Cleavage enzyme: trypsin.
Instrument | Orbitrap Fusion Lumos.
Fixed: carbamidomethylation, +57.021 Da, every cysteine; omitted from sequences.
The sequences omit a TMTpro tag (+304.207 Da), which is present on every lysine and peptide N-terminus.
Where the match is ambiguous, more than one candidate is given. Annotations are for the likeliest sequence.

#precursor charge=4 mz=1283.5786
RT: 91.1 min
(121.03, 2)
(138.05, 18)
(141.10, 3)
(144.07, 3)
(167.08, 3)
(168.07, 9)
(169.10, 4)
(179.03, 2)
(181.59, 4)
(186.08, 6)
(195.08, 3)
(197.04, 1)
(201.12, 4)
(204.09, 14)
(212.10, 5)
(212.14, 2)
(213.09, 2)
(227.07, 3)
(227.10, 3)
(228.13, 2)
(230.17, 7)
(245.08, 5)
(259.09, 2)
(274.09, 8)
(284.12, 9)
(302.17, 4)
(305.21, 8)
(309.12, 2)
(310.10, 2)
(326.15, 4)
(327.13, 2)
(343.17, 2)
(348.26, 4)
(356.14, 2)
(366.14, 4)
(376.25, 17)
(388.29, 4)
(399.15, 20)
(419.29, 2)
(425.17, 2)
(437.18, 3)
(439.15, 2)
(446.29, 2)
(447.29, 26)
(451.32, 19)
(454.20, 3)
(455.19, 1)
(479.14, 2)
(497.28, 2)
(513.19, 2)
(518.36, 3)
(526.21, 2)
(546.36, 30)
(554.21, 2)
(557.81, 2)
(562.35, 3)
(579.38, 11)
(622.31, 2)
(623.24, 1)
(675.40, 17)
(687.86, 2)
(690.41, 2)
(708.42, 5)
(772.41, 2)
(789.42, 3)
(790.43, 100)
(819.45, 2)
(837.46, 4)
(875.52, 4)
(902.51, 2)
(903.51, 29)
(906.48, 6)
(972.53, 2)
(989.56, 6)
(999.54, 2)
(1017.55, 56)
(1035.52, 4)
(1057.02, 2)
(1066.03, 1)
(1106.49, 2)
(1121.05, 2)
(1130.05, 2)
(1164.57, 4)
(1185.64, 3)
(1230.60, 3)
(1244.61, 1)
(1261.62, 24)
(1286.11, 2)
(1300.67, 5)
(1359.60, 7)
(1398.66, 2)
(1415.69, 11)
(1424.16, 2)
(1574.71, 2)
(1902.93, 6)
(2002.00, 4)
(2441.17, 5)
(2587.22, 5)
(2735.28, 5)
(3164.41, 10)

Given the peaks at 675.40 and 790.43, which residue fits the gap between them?
The difference is 115.03, which corresponds to aspartate (D), residue mass 115.03.

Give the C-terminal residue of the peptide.
That is lysine (K).

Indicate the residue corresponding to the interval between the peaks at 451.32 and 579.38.
That is a gap of 128.06, so it matches glutamine (Q) (residue mass 128.06).

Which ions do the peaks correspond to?
y1 +K (451.32) | y2 +Q (579.38) | y3 +E (708.42) | y4 +E (837.46) | y8 (1359.60) | b1 +A (376.25) | b2 +A (447.29) | b3 +V (546.36) | b4 +E (675.40) | b5 +D (790.43) | b6 +I (903.51) | b7 +N (1017.55) | b9 +PA (1185.64) | b10 +D (1300.67) | b11 +D (1415.69) | y2-NH3 (562.35) | y3-H2O (690.41) | y4-H2O (819.45) | y5-H3PO4 (906.48) | y6-H3PO4 (1035.52) | y7-H3PO4 (1164.57) | y8-H3PO4 (1261.62) | y9-H3PO4(2+) (687.86) | y13-H3PO4 (1902.93) | y14-H3PO4 (2002.00) | y16-H3PO4(2+) (1130.05) | y20-H3PO4 (2735.28) | b5-H2O (772.41) | b7-H2O (999.54) | b11-NH3 (1398.66) | a1 (348.26) | a2 (419.29) | a3 (518.36) | a6 (875.52) | a7 (989.56) | internal PA-CO (141.10) | internal PA (169.10) | internal NP (212.10) | internal DP (213.09) | internal ED-H2O (227.07) | internal PE (227.10) | internal IN (228.13) | internal ED (245.08) | internal EE (259.09) | internal PAD (284.12) | internal PNN (326.15) | internal DPN (327.13) | internal PEE (356.14) | internal PADD (399.15) | internal PNNQ (454.20) | whole tag (305.21)

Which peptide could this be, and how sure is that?
AAVEDINPADDPNNQGEDEFEEAEQVREENLPEES[+79.9663]EEQK
Match confidence: very strong, 99%
Other contenders: n/a

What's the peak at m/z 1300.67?
It is b10 at m/z 1300.67: the first 10 residues (AAVEDINPAD), charge 1+.

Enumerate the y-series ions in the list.
y1, y2, y3, y4 and y8.

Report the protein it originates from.
Golgi integral membrane protein 4 (Golim4, Q8BXA1), residues 506 to 544.